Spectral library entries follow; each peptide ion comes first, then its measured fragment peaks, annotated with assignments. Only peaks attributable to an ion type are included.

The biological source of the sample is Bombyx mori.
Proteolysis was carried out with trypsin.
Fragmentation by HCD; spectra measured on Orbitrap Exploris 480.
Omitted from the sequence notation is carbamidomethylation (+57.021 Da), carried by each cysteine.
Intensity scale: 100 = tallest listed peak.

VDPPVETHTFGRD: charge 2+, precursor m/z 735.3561
167.12	2	int. PP-CO
169.13	6	int. PV-CO
185.09	2	int. DP-CO
187.11	3	a2
195.11	2	int. PP
197.13	3	int. PV
213.09	2	int. DP
215.10	4	b2
294.18	3	int. PPV
312.16	2	b3
326.17	3	int. PVE
347.17	2	y3
409.21	2	b4
417.20	1	y7^2+
423.22	4	int. PPVE
472.72	1	y8-H2O^2+
481.72	2	y8^2+
494.24	4	y4
524.28	2	int. PPVET
531.26	3	y9^2+
579.78	30	y10^2+
595.29	6	y5
628.31	100	y11^2+
661.34	1	int. PPVETH
732.34	7	y6
833.39	10	y7
944.42	1	y8-H2O
962.44	11	y8
1061.50	9	y9
1140.55	2	y10-H2O
1141.54	2	y10-NH3
1158.56	26	y10
1255.61	6	y11
Match confidence: almost certain, 99%

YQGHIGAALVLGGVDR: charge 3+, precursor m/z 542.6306
158.09	12	y1-NH3
175.12	80	y1
358.21	8	y7^2+
446.24	22	y4
503.26	100	y5
599.29	9	b5
616.34	57	y6
715.41	23	y7
727.35	12	b7
798.39	38	b8
883.48	11	a9
911.48	37	b9
1010.55	11	b10
Match confidence: almost certain, 99%

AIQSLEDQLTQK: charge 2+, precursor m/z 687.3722
147.11	45	y1
157.13	100	a2
173.13	8	int. SL-CO
185.13	30	b2
197.13	8	int. LT-H2O
198.09	15	int. QS-H2O
201.12	9	int. SL
215.14	17	int. LT
216.10	15	int. QS
230.11	8	int. TQ
242.15	11	int. IQ
243.13	27	int. LE
244.09	9	int. DQ
257.16	9	y2-H2O
258.14	19	y2-NH3
275.17	12	y2
313.19	18	b3
357.18	8	int. DQL
376.22	36	y3
382.21	11	b4-H2O
400.22	8	b4
489.30	14	y4
586.31	20	y10-H2O^2+
600.33	10	y5-NH3
617.37	14	y5
732.39	25	y6
843.43	8	y7-H2O
861.43	40	y7
974.52	19	y8
1061.55	44	y9
1172.59	17	y10-NH3
1189.61	11	y10
Match confidence: highly likely, 90%